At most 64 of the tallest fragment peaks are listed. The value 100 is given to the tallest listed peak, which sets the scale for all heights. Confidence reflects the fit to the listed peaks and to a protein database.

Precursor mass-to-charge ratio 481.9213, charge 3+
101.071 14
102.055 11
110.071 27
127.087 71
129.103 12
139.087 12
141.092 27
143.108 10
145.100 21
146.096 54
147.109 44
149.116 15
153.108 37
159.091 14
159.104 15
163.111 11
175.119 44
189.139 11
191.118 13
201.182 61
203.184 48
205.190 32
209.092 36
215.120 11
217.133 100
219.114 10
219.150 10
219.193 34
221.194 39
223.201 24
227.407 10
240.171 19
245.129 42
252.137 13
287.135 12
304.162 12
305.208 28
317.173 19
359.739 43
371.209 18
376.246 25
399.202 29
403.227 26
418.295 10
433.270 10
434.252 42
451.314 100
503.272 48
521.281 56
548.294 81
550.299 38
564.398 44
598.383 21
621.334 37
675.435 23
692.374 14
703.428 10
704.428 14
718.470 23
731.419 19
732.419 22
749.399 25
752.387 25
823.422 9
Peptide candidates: {"[iTRAQ8plex]-AGDFGAAFVER": "99%"}
Mods: an iTRAQ 8-plex tag on the N-terminus
Molecular formula: C58[13C]7H98N17[15N]O19
Bonds covered: 10 of 10
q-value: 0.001
Source protein: 5-oxoprolinase, ATP-hydrolysing (OPLAH, A0A452EWT7)
Protein's organism: Capra hircus
Peaks accounted for:
ion	m/z
immonium E	102.06
y_1	175.12
y_2-NH3	287.14
y_2	304.16
b_1	376.25
y_3	403.23
b_2	433.27
b_3	548.29
y_4	550.30
y_5	621.33
y_6	692.37
y_7	749.40
b_5	752.39
b_6	823.42

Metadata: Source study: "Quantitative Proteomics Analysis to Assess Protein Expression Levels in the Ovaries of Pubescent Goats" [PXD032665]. This one is from Capra hircus. Sample details: strain: Anhui white goat; material: ovary; itraq mix: prepubertal and pubertal ovaries. The proteins had been digested by trypsin. Instrument: Q Exactive HF.